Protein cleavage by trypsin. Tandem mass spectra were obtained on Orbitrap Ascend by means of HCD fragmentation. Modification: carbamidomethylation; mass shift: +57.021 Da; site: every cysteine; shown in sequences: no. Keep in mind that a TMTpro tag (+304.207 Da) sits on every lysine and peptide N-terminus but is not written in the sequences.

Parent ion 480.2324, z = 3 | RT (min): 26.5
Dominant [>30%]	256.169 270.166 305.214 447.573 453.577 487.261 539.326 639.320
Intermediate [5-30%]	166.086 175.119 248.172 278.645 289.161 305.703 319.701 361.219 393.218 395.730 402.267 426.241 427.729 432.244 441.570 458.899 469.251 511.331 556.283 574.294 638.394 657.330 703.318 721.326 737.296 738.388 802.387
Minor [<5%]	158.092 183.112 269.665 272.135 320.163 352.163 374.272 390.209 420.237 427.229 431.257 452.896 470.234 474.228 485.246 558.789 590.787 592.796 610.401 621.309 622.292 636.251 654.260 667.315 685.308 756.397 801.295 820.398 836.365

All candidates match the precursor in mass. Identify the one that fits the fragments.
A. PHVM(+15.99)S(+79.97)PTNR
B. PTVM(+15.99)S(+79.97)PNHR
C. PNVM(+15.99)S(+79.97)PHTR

Answer: A (PHVM(+15.99)S(+79.97)PTNR). b and y ions matched in the spectrum: 12 for A, 2 for B and 2 for C.

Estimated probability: 99%
Assigned peaks: b2 2+ 270.166, y4 487.261, b2 539.326, precursor-H3PO4 3+ 447.573, intact tag 305.214, b3 2+ 319.701, y6-H3PO4 703.318, y5-H3PO4 556.283, b5-H3PO4 2+ 427.729, y1 175.119, precursor-CH4SO 3+ 458.899, a2 511.331, b4 2+ 393.218, y2 289.161, y7-H3PO4 802.387, y6-CH4SO 737.296, y5-H3PO4 2+ 278.645, b1 402.267, b3 638.394, y4-H2O 469.251, y6 801.295, a1 374.272, y4-NH3 470.234, precursor-H2O 3+ 474.228, y2-NH3 272.135, y1-NH3 158.092, y7-CH4SO 836.365, y3 390.209, y5-H2O 636.251, y6-H3PO4 2+ 352.163, a3 610.401, y5 654.260